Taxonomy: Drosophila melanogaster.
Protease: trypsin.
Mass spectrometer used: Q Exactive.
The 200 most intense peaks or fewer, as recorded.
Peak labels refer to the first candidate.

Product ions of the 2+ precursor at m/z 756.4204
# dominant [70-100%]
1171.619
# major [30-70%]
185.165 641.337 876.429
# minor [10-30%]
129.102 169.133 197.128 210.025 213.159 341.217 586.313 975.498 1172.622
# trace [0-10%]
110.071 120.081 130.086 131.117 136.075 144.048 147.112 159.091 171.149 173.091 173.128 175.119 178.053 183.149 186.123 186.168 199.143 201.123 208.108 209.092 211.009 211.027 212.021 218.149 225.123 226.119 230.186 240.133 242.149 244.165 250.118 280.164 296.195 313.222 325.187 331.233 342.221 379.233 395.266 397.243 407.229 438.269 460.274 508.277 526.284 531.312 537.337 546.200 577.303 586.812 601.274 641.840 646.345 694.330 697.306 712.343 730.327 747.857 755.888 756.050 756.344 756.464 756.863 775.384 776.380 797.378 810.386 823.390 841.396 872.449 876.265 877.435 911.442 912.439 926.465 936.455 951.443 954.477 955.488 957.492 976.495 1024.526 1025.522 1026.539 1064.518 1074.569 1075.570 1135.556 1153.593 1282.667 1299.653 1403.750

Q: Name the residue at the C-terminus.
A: Lysine, K.

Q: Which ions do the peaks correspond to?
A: 147.11: y(1); 218.15: y(2); 331.23: y(3); 460.27: y(4); 531.31: y(5); 646.35: y(6); 775.38: y(7); 876.43: y(8); 975.50: y(9); 1074.57: y(10); 1171.62: y(11); 586.31: y(11)++; 213.16: b(2); 341.22: b(3); 438.27: b(4); 537.34: b(5); 129.10: y(1)-H2O; 130.09: y(1)-NH3; 201.12: y(2)-NH3; 957.49: y(9)-H2O; 577.30: y(11)-H2O++; 641.34: y(12)-H2O++; 185.17: a(2); 313.22: a(3); 169.13: int. PV-CO; 171.15: int. VV-CO; 197.13: int. PV; 199.14: int. VV; 226.12: int. QP; 242.15: int. LQ; 296.20: int. PVV; 325.19: int. QPV; 397.24: int. PVVT; 526.28: int. PVVTE; 186.17: a(2) isotope; 342.22: b(3) isotope; 586.81: y(11)++ isotope; 641.84: y(12)-H2O++ isotope; 877.44: y(8) isotope; 976.50: y(9) isotope; 1075.57: y(10) isotope; 1172.62: y(11) isotope

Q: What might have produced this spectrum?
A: VLQPVVTEDAELAK
Estimated confidence: confident

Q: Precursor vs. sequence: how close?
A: Theoretical m/z = 756.4194, thus error = +1.3 ppm.

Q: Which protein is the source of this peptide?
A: Muscle-specific protein 300 kDa, isoform G (Msp300, M9MRJ4), residues 1349 to 1362.

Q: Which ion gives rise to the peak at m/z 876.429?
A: The peak at m/z 876.429 is the ion y(8), which here means the last 8 residues (TEDAELAK), charge 1+.